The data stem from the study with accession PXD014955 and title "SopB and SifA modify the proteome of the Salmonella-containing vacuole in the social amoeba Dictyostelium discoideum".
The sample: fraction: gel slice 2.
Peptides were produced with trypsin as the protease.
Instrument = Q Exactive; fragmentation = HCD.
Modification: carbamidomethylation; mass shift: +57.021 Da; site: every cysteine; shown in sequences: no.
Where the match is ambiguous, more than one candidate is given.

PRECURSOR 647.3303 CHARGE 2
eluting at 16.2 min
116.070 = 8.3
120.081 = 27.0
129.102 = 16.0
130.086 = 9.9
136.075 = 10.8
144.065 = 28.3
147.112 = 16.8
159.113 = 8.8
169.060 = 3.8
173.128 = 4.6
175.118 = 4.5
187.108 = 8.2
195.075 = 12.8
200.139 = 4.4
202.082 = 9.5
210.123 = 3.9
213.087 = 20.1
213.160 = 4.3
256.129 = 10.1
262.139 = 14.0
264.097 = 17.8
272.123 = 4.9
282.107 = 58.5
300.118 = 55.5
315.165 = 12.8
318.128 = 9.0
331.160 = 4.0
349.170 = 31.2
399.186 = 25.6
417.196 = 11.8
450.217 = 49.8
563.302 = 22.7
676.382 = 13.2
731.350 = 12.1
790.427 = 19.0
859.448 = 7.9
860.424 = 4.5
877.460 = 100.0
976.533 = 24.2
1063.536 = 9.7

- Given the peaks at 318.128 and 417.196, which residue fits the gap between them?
  The spacing of 99.068 matches valine (V), whose residue mass is 99.068.

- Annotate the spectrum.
  147.11 is y1, 262.14 is y2, 349.17 is y3, 450.22 is y4, 563.30 is y5, 676.38 is y6, 790.43 is y7, 877.46 is y8, 976.53 is y9, 144.07 is b1, 318.13 is b3, 417.20 is b4, 731.35 is b7, 129.10 is y1-H2O, 130.09 is y1-NH3, 331.16 is y3-H2O, 859.45 is y8-H2O, 213.09 is b2-H2O, 300.12 is b3-H2O, 399.19 is b4-H2O, 116.07 is a1, 159.11 is internal SV-CO, 187.11 is internal SV, 202.08 is internal SN, 315.17 is internal SNL

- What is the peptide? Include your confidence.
  [Acetyl]-TSSVSNLLTSDK, confident, 99%

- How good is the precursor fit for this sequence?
  m/z calculated: 647.3303. Resulting error: +0.1 ppm.

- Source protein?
  Uncharacterized abhydrolase domain-containing protein DDB_G0269086 (DDB_G0269086, Q55EQ3, Dictyostelium discoideum), residues 2 to 13.

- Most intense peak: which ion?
  m/z 877.460 = y8; the last 8 residues (SNLLTSDK), charge 1+.

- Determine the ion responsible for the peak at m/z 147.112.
  mz=147.112; ion=y1; description=the last residue (K), charge 1+